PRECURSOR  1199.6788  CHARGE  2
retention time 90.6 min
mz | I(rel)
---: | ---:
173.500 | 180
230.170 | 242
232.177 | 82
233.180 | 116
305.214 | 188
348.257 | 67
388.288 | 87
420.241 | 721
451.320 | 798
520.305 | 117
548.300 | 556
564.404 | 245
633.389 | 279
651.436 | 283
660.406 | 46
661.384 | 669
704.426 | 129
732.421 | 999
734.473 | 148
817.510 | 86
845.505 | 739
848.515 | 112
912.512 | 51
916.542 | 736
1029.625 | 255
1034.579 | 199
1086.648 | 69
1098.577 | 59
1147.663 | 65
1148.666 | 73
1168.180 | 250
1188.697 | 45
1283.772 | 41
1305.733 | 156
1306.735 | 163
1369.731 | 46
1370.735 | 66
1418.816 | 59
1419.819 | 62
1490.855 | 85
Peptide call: (tmtpro)-DQLALAIGTLGENM(ox)SLK(tmtpro)
ID confidence: 99%
Runners-up: none
Modified residues: a TMTpro tag on the N-terminus, oxidation on M14 and a TMTpro tag on K17; Molecular formula: C92[13C]14H182N22[15N]4O33S; Calculated mass: 2397.3434 Da; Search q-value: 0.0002; Organism: Rattus norvegicus; Observed mass: 2397.343 Da; Residues the ladder does not order: T9-L10, G11-E12, N13-M14
Ions assigned: y1 = 451.320, y2 = 564.404, y3 = 651.436, y5 = 912.512, y7 = 1098.577, y10 = 1369.731, b1 = 420.241, b2 = 548.300, b3 = 661.384, b4 = 732.421, b5 = 845.505, b6 = 916.542, b7 = 1029.625, b8 = 1086.648, y4-64 = 734.473, y5-64 = 848.515, y7-64 = 1034.579, y8-64 = 1147.663, y10-64 = 1305.733, y11-64 = 1418.816, a2 = 520.305, a3 = 633.389, a4 = 704.426, a5 = 817.510, intact tag = 305.214, y8-64 M+1 = 1148.666, y10-64 M+1 = 1306.735, y10 M+1 = 1370.735, y11-64 M+1 = 1419.819

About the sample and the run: Biological source: Rattus norvegicus. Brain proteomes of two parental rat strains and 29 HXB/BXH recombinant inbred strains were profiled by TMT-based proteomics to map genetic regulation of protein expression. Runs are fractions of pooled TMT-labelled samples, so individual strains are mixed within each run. Sample conditions: material: whole brain. Proteolytic enzyme: trypsin. Spectra were acquired by HCD fragmentation; the instrument was Orbitrap Fusion.